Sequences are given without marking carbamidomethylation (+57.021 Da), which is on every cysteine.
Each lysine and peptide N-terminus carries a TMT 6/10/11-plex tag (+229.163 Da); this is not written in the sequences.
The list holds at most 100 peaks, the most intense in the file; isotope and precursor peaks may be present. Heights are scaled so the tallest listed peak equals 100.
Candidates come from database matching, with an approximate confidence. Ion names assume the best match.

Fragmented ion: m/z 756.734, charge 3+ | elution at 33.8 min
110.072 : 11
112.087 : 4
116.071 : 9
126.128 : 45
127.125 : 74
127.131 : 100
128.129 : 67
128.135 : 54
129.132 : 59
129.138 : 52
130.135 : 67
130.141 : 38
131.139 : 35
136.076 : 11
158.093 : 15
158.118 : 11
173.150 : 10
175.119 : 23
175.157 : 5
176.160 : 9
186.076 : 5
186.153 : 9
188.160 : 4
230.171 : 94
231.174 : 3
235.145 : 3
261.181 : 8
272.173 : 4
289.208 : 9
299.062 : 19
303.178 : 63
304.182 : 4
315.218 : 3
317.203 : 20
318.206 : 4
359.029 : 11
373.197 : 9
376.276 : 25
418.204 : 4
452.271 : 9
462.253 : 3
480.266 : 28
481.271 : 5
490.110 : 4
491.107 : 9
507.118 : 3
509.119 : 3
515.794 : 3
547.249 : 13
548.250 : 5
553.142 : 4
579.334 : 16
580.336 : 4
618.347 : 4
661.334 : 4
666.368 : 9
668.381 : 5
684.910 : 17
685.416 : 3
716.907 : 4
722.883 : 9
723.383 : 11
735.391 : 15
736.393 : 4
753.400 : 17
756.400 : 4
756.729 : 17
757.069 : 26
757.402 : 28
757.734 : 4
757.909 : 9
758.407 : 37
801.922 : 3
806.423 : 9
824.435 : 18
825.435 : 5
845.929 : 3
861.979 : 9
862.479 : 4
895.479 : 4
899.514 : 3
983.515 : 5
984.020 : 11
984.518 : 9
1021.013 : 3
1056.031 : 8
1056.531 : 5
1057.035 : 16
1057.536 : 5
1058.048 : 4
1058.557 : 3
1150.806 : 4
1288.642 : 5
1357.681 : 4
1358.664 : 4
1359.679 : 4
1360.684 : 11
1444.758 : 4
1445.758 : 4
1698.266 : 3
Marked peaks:
175.119	y1 +R
303.178	y3 +AG
418.204	y4 +D
547.249	y5 +E
1444.758	y12
722.883	y12^2+
758.407	y13^2+ +A
801.922	y14^2+ +S
317.203	b1 +S
480.266	b2 +Y
579.334	b3 +V
666.368	b4 +S
753.400	b5 +S
824.435	b6 +A
983.515	b15^2+
158.093	y1-NH3
462.253	b2-H2O
735.391	b5-H2O
806.423	b6-H2O
289.208	a1
452.271	a2
112.087	immonium R-NH3
136.076	immonium Y
230.171	intact tag
126.128	tag reporter
127.125	tag reporter
127.131	tag reporter
128.129	tag reporter
128.135	tag reporter
129.132	tag reporter
129.138	tag reporter
130.135	tag reporter
130.141	tag reporter
131.139	tag reporter
231.174	intact tag isotope
304.182	y3 isotope
318.206	b1 isotope
481.271	b2 isotope
548.250	y5 isotope
580.336	b3 isotope
723.383	y12^2+ isotope
736.393	b5-H2O isotope
825.435	b6 isotope
984.020	b15^2+ isotope
984.518	b15^2+ 2nd isotope
1445.758	y12 isotope
Top hit: SYVSSAPAGLSKDEDAGR - 99%
Modified residues: only the fixed ones; Chemical formula: C91[13C]8H160N24[15N]2O34; Intensity explained: 73%; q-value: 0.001

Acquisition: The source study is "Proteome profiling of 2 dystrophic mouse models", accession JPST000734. The sample derives from Mus musculus. Experimental condition: strain: C57BL/6 background; material: tibialis anterior muscle; health: mixed: healthy and Duchenne muscular dystrophy models; time: 16 weeks of age; multiplexed genotypes: wild type, mdx, mdx52 (3 mice each); fraction: IEF fraction 57. The digesting enzyme was trypsin. Instrument used: Q Exactive. Fragmentation used: HCD.